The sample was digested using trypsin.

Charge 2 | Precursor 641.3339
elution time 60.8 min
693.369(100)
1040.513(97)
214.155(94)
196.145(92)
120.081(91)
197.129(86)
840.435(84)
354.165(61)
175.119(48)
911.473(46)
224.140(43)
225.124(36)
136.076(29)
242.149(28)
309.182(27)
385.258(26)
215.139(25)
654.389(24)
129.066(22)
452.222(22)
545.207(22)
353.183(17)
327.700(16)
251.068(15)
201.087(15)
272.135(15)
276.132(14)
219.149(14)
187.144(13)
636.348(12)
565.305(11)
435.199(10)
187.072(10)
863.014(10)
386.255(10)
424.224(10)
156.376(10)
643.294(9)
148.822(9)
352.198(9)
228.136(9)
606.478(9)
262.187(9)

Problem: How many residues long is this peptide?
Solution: The peptide has 11 residues.

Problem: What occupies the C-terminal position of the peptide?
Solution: Arginine [R].

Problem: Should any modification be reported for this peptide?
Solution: The answer is no.

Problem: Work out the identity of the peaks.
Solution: [(120.081, "F immonium"), (129.066, "internal GA"), (136.076, "Y immonium"), (175.119, "y(1)"), (201.087, "internal EA"), (214.155, "a(2)"), (224.140, "b(2)-H2O"), (225.124, "b(2)-NH3"), (242.149, "b(2)"), (272.135, "y(2)-NH3"), (276.132, "internal AFG"), (353.183, "b(3)-H2O"), (354.165, "b(3)-NH3"), (424.224, "b(4)-H2O"), (435.199, "y(3)-NH3"), (452.222, "y(3)"), (565.305, "y(4)"), (636.348, "y(5)"), (693.369, "y(6)"), (840.435, "y(7)"), (911.473, "y(8)"), (1040.513, "y(9)")]

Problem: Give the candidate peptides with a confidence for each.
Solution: {"QIEAFGALYNR": "high"}